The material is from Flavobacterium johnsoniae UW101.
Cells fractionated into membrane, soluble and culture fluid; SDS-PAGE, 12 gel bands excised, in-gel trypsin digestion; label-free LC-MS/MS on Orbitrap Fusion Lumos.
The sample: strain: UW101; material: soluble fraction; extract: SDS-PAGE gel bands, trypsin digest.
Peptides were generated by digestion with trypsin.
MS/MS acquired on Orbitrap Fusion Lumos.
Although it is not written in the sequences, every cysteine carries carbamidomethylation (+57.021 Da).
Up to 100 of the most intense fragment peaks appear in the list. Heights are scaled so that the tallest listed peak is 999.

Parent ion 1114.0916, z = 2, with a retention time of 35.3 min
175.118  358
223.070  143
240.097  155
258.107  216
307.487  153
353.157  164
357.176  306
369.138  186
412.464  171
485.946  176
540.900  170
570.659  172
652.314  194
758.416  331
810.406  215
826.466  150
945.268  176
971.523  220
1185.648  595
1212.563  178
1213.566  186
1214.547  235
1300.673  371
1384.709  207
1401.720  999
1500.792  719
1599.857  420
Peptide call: LKEQEVVTDTINVGGIEINR, high
Modified residues: none
Molecular formula: C95H163N27O34
Precursor mass error: -7.6 ppm
Source protein: Phosphate regulon transcriptional regulatory protein PhoB (Fjoh_0544, A5FMJ1)
Position in protein: 126-145
Taxon: Flavobacterium johnsoniae
Neutral mass: 2226.169 Da
Fragment assignments: 1401.720 y13; 1500.792 y14; 1185.648 y11; 1599.857 y15; 1300.673 y12; 175.118 y1; 758.416 y7; 357.176 internal-QEV; 971.523 y9; 258.107 internal-EQ; 1384.709 y13-NH3; 240.097 internal-EQ-H2O; 826.466 b7